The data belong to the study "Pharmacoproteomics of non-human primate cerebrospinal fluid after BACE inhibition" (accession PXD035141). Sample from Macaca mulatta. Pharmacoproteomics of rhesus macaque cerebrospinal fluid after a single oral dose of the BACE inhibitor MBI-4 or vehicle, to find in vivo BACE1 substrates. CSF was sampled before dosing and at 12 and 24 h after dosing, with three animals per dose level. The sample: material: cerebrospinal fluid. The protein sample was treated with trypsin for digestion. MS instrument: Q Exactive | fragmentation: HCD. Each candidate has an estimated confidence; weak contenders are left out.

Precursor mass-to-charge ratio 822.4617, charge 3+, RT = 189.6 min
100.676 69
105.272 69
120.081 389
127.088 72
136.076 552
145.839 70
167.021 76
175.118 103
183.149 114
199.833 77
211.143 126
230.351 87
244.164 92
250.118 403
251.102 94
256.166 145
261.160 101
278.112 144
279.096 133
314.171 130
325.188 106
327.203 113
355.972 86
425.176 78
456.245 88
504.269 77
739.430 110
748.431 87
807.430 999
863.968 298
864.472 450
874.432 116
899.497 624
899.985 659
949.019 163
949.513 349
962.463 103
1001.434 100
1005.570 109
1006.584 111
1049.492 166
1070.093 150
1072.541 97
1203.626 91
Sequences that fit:
  AALAELVALPC(+57.02)LFTLQPRPSAAR (90%)
Formula: C111H185N31O30S
Theoretical neutral mass: 2464.3624 Da
Intensity explained: 54%
Precursor neutral mass: 2464.363 Da
Stretches of unproven order: A1-L3, P10-A22
Assignments:
| m/z | ion |
|---|---|
| 175.118 | y1 |
| 807.430 | y14^2 |
| 863.968 | y15^2 |
| 899.497 | y16^2 |
| 949.019 | y17^2 |
| 1005.570 | y18^2 |
| 1070.093 | y19^2 |
| 256.166 | b3 |
| 327.203 | b4 |
| 456.245 | b5 |
| 739.430 | b8 |
| 864.472 | y8-H2O |
| 183.149 | LP-CO internal |
| 211.143 | LP internal |
| 261.160 | LF internal |
| 314.171 | LAE internal |
| 120.081 | immonium F |
| 949.513 | y17^2 iso1 |